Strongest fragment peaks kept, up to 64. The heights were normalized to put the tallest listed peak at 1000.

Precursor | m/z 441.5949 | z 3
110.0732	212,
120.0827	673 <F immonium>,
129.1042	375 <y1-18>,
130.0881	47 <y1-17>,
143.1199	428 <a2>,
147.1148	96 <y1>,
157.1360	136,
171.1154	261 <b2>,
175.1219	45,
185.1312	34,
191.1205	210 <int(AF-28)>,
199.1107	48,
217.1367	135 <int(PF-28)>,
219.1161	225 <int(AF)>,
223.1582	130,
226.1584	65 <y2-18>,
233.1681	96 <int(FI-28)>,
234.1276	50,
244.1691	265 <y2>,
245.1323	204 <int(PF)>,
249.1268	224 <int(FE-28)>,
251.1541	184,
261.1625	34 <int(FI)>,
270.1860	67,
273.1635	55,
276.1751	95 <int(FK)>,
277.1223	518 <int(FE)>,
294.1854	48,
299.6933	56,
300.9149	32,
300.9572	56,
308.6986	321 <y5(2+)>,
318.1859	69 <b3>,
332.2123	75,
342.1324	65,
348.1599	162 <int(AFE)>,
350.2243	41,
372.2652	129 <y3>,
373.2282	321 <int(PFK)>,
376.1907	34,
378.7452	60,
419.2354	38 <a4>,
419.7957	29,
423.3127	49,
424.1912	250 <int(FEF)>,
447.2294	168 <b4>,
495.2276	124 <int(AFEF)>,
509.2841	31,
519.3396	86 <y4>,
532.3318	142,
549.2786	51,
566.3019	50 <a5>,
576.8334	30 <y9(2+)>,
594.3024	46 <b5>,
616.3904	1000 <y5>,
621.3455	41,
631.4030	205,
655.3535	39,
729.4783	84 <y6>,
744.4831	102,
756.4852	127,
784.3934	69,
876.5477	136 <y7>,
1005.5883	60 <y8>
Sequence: VAFEFIPFKPK
Reliability: 0.99
Mods: none
Chemical formula: C68H99N13O14
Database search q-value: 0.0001
Measured neutral mass: 1321.763 Da

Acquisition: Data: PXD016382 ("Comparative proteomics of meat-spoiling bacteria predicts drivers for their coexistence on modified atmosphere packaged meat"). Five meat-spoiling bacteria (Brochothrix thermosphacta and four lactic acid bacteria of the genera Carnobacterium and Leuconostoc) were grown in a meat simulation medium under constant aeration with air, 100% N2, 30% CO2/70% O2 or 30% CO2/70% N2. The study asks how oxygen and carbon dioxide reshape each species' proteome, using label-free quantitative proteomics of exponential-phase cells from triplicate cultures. Sample conditions: material: bacterial cells; medium: meat simulation medium; time: exponential growth phase. Enzyme used for proteolysis: trypsin. Measured on Q Exactive HF-X (HCD).